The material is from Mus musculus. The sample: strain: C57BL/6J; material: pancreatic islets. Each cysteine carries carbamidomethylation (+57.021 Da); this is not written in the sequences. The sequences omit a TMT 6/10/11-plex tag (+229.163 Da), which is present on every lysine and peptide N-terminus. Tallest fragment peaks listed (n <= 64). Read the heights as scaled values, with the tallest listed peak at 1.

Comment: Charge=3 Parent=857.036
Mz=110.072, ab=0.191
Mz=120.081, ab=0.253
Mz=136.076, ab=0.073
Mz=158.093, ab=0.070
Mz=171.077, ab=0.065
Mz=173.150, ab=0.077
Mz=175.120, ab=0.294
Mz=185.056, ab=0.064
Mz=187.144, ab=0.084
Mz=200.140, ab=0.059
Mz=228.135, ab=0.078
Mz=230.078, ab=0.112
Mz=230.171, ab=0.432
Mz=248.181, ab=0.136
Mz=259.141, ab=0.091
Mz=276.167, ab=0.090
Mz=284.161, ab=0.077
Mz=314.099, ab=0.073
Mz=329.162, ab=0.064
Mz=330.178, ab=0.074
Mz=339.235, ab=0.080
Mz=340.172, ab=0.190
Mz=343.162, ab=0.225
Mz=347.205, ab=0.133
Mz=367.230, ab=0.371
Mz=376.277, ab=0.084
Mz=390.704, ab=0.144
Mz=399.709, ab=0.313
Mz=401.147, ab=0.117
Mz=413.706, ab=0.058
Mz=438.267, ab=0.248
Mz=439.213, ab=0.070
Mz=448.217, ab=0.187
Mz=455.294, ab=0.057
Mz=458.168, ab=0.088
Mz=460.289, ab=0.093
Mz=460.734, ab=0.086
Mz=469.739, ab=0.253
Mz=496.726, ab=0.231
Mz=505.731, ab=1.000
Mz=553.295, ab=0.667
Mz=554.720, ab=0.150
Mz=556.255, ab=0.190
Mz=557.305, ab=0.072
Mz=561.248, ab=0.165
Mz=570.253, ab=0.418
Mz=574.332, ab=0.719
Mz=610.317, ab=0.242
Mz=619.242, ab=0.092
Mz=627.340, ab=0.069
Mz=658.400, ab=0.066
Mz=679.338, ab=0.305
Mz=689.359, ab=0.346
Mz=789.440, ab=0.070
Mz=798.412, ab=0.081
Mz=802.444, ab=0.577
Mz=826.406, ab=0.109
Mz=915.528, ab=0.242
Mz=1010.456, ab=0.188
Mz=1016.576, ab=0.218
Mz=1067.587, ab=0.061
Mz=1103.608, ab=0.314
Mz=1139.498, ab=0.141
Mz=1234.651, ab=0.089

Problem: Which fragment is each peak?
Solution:
| m/z | ion |
|---|---|
| 175.120 | y1 +R |
| 276.167 | y2 +T |
| 347.205 | y3 +A |
| 460.289 | y4 +L |
| 574.332 | y5 +N |
| 689.359 | y6 +D |
| 802.444 | y7 +L |
| 915.528 | y8 +I |
| 1016.576 | y9 +T |
| 1103.608 | y10 +S |
| 1234.651 | y11 +M |
| 367.230 | b1 +H |
| 438.267 | b2 +A |
| 553.295 | b3 +D |
| 610.317 | b4 +G |
| 158.093 | y1-NH3 |
| 259.141 | y2-NH3 |
| 330.178 | y3-NH3 |
| 557.305 | y5-NH3 |
| 679.338 | b5-H3PO4 |
| 340.172 | b5-H3PO4²⁺ |
| 826.406 | b6-H3PO4 |
| 413.706 | b6-H3PO4²⁺ |
| 554.720 | b8-H3PO4²⁺ |
| 619.242 | b9-H3PO4²⁺ |
| 339.235 | a1 |
| 200.140 | int. NL-CO |
| 228.135 | int. NL |
| 230.078 | int. DN |
| 343.162 | int. LDN |
| 110.072 | imm. H |
| 120.081 | imm. F |
| 230.171 | whole tag |

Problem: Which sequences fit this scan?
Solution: {"HADGS[Phospho]FS[Phospho]DEMSTILDNLATR": "99%"}

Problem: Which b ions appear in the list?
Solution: b1, b2, b3 and b4.